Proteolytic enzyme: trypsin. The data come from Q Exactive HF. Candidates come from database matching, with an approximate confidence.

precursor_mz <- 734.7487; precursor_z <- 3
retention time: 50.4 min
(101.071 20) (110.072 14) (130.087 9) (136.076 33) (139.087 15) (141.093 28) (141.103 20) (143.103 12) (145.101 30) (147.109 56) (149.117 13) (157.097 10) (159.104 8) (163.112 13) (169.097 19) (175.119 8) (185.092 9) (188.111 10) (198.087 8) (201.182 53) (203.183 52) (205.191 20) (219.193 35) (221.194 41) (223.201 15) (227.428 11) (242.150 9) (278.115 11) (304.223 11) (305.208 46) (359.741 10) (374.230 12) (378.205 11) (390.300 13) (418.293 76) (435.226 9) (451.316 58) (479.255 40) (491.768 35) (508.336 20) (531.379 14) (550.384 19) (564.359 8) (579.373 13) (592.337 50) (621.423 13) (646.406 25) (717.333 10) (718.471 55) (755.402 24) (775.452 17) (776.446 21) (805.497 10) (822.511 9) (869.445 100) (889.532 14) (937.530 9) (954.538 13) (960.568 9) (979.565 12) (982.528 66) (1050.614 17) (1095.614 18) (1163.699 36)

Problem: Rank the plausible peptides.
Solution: (itraq8)-C(pam)IYNLLQSSSPAVK(itraq8), good, 90%

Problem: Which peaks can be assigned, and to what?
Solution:
451.316 → y1 +K(itraq8)
550.384 → y2 +V
621.423 → y3 +A
718.471 → y4 +P
359.741 → y4++
805.497 → y5 +S
979.565 → y7 +SS
479.255 → b1 +(itraq8)-C(pam)
592.337 → b2 +I
755.402 → b3 +Y
869.445 → b4 +N
982.528 → b5 +L
1095.614 → b6 +L
954.538 → a5
101.071 → imm. Q
136.076 → imm. Y
305.208 → cleaved tag

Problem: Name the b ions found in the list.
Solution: b1, b2, b3, b4, b5 and b6.

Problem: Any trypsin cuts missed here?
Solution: Zero missed sites.